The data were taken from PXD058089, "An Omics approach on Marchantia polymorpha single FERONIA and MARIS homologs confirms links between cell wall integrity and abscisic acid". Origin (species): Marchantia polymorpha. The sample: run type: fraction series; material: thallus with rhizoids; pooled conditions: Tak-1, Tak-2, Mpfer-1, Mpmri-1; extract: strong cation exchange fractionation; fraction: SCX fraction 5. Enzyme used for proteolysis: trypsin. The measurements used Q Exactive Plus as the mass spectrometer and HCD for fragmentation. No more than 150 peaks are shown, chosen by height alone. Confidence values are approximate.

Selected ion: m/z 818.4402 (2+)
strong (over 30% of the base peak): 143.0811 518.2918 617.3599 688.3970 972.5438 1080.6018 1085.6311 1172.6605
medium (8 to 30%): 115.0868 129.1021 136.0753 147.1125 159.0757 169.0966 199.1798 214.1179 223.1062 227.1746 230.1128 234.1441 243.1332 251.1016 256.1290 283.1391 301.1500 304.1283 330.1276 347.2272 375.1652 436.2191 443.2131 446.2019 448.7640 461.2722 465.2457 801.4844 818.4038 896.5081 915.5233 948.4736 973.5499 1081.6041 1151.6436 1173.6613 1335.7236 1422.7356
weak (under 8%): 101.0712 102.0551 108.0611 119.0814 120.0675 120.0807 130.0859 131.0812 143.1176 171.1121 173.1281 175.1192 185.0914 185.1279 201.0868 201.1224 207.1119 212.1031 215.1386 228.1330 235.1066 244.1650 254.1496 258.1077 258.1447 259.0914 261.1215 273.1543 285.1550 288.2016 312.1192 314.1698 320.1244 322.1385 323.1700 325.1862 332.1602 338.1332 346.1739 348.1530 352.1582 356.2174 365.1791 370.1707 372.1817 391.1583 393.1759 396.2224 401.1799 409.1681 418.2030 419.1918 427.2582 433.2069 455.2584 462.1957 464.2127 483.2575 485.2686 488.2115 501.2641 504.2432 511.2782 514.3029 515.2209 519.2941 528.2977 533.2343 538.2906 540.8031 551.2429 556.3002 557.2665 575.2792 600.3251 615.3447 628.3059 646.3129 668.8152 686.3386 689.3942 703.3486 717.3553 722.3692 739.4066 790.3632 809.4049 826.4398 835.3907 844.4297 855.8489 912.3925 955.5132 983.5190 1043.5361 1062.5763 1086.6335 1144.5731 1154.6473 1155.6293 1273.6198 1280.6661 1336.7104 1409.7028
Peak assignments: 147.1125 (y1 +K), 234.1441 (y2 +S), 347.2272 (y3 +L), 461.2722 (y4 +N), 518.2918 (y5 +G), 617.3599 (y6 +V), 688.3970 (y7 +A), 801.4844 (y8 +I), 915.5233 (y9 +N), 972.5438 (y10 +G), 1085.6311 (y11 +L), 1172.6605 (y12 +S), 1335.7236 (y13 +Y), 143.0811 (b2 +AA), 214.1179 (b3 +A), 301.1500 (b4 +S), 464.2127 (b5 +Y), 551.2429 (b6 +S), 835.3907 (b9 +LGN), 948.4736 (b10 +I), 129.1021 (y1-H2O), 130.0859 (y1-NH3), 501.2641 (y5-NH3), 955.5132 (y10-NH3), 1154.6473 (y12-H2O), 1155.6293 (y12-NH3), 283.1391 (b4-H2O), 446.2019 (b5-H2O), 533.2343 (b6-H2O), 646.3129 (b7-H2O), 115.0868 (a2), 273.1543 (a4), 436.2191 (a5), 131.0812 (AS-CO internal), 143.1176 (LG-CO internal), 159.0757 (AS internal), 171.1121 (LG internal), 173.1281 (SL-CO internal), 185.1279 (IA internal), 201.1224 (SL internal), 212.1031 (AAS-H2O internal), 223.1062 (SY-CO internal), 228.1330 (NI internal), 230.1128 (AAS internal), 251.1016 (SY internal), 258.1447 (SLG internal), 285.1550 (LGN internal), 304.1283 (ASY-H2O internal), 320.1244 (SYS-H2O internal), 322.1385 (ASY internal), 338.1332 (SYS internal), 393.1759 (AASY internal), 409.1681 (ASYS internal), 136.0753 (imm Y), 519.2941 (y5 13C), 689.3942 (y7 13C), 973.5499 (y10 13C), 1086.6335 (y11 13C), 1173.6613 (y12 13C)
Possible peptides:
1. AAASYSLGNIAVGNLSK (high)
Precursor error: +1.9 ppm
Explained intensity: 58%
Bond coverage: 15 of 16
Neutral mass: 1634.866 Da